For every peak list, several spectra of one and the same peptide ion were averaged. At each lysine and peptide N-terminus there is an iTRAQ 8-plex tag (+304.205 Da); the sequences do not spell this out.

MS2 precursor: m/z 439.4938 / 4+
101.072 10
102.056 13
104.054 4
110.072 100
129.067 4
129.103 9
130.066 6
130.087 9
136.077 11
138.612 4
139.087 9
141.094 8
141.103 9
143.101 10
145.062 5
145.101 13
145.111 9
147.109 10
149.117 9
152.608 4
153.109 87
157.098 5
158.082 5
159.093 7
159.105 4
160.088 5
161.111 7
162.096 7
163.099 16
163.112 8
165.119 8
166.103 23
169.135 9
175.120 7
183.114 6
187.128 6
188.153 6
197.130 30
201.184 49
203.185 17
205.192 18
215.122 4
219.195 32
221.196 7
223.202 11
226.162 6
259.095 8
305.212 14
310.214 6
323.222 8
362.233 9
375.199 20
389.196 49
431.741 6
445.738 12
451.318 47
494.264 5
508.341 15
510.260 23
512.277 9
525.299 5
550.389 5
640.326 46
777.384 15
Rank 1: GYDHLELN(+0.98)GK - almost certain
Elemental formula: C64[13C]14H123N19[15N]2O24; Matched intensity: 39%
What each peak is: 102.06 = imm(E); 110.07 = imm(H); 136.08 = imm(Y); 226.16 = y1++; 305.21 = whole tag; 362.23 = b1; 389.20 = b4++; 445.74 = b5++; 451.32 = y1; 508.34 = y2; 510.26 = b6++; 525.30 = b2; 640.33 = b3; 777.38 = b4

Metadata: Sampled organism(s): Escherichia coli. The data were collected using HCD fragmentation.